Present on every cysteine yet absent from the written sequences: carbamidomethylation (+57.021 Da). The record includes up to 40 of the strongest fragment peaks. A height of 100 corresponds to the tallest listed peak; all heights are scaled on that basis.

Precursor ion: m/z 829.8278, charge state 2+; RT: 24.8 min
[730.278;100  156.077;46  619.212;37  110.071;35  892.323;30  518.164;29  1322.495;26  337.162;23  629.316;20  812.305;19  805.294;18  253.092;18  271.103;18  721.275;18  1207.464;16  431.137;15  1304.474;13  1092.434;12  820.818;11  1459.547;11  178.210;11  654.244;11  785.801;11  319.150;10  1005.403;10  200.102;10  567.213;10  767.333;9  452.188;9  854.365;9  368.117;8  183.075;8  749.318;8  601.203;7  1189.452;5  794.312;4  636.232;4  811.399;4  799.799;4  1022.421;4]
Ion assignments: {"y1 +H": 156.077, "y2 +D": 271.103, "y3 +C": 431.137, "y4 +S": 518.164, "y5 +T": 619.212, "y6 +W": 805.294, "y7 +S": 892.323, "y8 +L": 1005.403, "y9 +S": 1092.434, "y10 +D": 1207.464, "y11 +D": 1322.495, "y12 +H": 1459.547, "y12^2": 730.278, "y13^2 +Q": 794.312, "b2 +AQ": 200.102, "b3 +H": 337.162, "b4 +D": 452.188, "b5 +D": 567.213, "b6 +S": 654.244, "b7 +L": 767.333, "b8 +S": 854.365, "y2-H2O": 253.092, "y5-H2O": 601.203, "y10-H2O": 1189.452, "y11-H2O": 1304.474, "y12-H2O^2": 721.275, "y13-NH3^2": 785.801, "b2-NH3": 183.075, "b3-H2O": 319.150, "b6-H2O": 636.232, "b7-H2O": 749.318, "b9-H2O": 1022.421, "precursor-H2O^2": 820.818, "int. HDD": 368.117, "imm(H)": 110.071}
Putative peptide: AQHDDSLSWTSCDH
Confidence: 0.99
Modifications: only the fixed ones | Elemental formula: C67H95N21O27S | Calculated monoisotopic mass: 1657.6427 Da | Share of listed intensity explained: 91% | Precursor neutral mass: 1657.641 Da | Specificity: one end was not made by the enzyme | Order taken from the database: none

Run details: Precursors were fragmented using HCD; instrument: Orbitrap Fusion ETD. Sample: chemically synthesised peptides.